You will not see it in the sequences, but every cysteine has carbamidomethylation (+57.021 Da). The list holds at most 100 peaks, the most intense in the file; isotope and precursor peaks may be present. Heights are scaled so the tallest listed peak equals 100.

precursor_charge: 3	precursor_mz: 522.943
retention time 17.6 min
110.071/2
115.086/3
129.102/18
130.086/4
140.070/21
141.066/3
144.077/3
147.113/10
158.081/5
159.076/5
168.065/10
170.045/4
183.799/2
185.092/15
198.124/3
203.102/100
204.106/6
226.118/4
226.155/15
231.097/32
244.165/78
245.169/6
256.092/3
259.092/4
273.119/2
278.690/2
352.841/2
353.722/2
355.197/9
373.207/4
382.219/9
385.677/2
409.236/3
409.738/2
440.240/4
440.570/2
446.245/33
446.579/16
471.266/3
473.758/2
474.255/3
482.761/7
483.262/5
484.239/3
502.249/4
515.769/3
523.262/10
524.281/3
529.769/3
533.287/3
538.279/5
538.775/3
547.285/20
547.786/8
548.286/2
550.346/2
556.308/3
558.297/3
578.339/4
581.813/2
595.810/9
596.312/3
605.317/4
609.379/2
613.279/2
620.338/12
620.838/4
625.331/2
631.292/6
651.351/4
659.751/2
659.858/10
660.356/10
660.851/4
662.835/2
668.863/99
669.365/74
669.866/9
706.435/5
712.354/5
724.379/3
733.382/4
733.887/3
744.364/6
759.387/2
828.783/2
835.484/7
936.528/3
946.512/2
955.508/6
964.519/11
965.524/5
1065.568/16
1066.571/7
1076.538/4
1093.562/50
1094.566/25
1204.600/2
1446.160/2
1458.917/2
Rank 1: TEPQRPVKEEEPK [high, 99%]
Modifications: none; Monoisotopic mass: 1565.8049 Da; Bond coverage: 11 of 12; Protein match: Megakaryocyte and platelet inhibitory receptor G6b (MPIG6B, O95866); Species: Homo sapiens; Measured neutral mass: 1565.807 Da
Explained peaks:
  203.10 a2
  668.86 y11++
  244.17 y2
  669.37 y11++ isotope
  446.25 y11+++
  231.10 b2
  129.10 y1-H2O
  446.58 y11+++ isotope
  1065.57 b9
  226.16 y2-H2O
  620.34 y10++
  147.11 y1
  660.36 y11-NH3++
  659.86 y11-H2O++
  382.22 internal PQR
  669.87 y11++ 2nd isotope
  355.20 y3-H2O
  1066.57 b9 isotope
  631.29 y5
  204.11 a2 isotope
  245.17 y2 isotope
  955.51 y8
  706.44 internal PQRPVK
  712.35 internal PVKEEE
  620.84 y10++ isotope
  578.34 internal PQRPV
  226.12 internal PQ
  259.09 internal EE
  733.38 y12++
  373.21 y3
  502.25 y4
  130.09 y1-NH3
  556.31 y9++
  533.29 b9++
  724.38 y12-H2O++
  198.12 internal PQ-CO
  936.53 b8
  733.89 y12++ isotope
  484.24 y4-H2O
  759.39 y6
  613.28 y5-H2O

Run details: The biological source of the sample is Homo sapiens. Sample conditions: clinical group: histologically normal; time: adult; material: platelets; extract: SDS-PAGE gel protein fractionation; method: gel fractionation, LTQ Orbitrap Elite; fraction: 15. Digestion enzyme: trypsin. Tandem mass spectra were obtained by HCD.